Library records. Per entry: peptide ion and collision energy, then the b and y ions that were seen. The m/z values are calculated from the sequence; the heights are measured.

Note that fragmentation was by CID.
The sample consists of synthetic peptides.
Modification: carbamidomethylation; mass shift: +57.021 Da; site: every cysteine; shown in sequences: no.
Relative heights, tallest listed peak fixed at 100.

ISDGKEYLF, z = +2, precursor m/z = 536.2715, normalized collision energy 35
(166.086,29) y1,
(201.123,18) b2,
(279.170,9) y2,
(397.190,3) b7++,
(453.732,26) b8++,
(479.729,9) y8++,
(501.267,9) b5,
(571.276,3) y4,
(756.393,9) y6,
(793.373,26) b7,
(871.420,65) y7,
(906.457,100) b8,
(958.452,24) y8

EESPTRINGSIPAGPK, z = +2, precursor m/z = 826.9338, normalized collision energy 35
(244.166,3) y2,
(301.187,10) y3,
(346.124,2) b3,
(363.711,2) y8++,
(372.224,4) y4,
(420.732,3) y9++,
(443.177,3) b4,
(464.230,2) b8++,
(469.277,56) y5,
(492.741,3) b9++,
(536.257,7) b10++,
(544.225,2) b5,
(555.325,2) y11++,
(582.361,7) y6,
(592.799,2) b11++,
(605.849,3) y12++,
(641.325,6) b12++,
(654.375,8) y13++,
(669.393,5) y7,
(676.844,4) b13++,
(697.891,100) y14++,
(700.326,4) b6,
(705.355,8) b14++,
(726.414,15) y8,
(753.881,9) b15++,
(762.412,36) y15++,
(813.410,2) b7,
(840.457,5) y9,
(927.453,5) b8,
(953.541,5) y10,
(984.474,2) b9,
(1071.506,6) b10,
(1109.643,2) y11,
(1184.591,53) b11,
(1210.690,1) y12,
(1281.643,2) b12,
(1307.743,2) y13,
(1352.680,10) b13,
(1394.775,2) y14,
(1409.702,15) b14,
(1506.755,2) b15,
(1523.818,1) y15

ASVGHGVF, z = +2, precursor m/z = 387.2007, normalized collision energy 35
(159.076,11) b2,
(166.086,57) y1,
(304.661,5) b7++,
(308.166,18) y6++,
(322.176,2) y3,
(351.682,7) y7++,
(452.225,2) b5,
(509.247,2) b6,
(516.257,21) y5,
(608.315,100) b7,
(615.325,34) y6,
(702.357,5) y7

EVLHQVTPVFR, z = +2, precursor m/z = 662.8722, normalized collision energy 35
(229.118,3) b2,
(304.164,2) b5++,
(322.187,4) y2,
(342.202,3) b3,
(359.716,2) y6++,
(421.256,3) y3,
(423.745,3) y7++,
(452.748,2) b8++,
(479.261,25) b4,
(492.275,100) y8++,
(502.282,3) b9++,
(518.309,53) y4,
(548.817,47) y9++,
(575.816,7) b10++,
(598.351,34) y10++,
(607.320,27) b5,
(619.356,71) y5,
(706.388,25) b6,
(718.425,68) y6,
(807.436,16) b7,
(846.483,89) y7,
(983.542,17) y8,
(1003.557,3) b9,
(1096.626,6) y9,
(1150.625,4) b10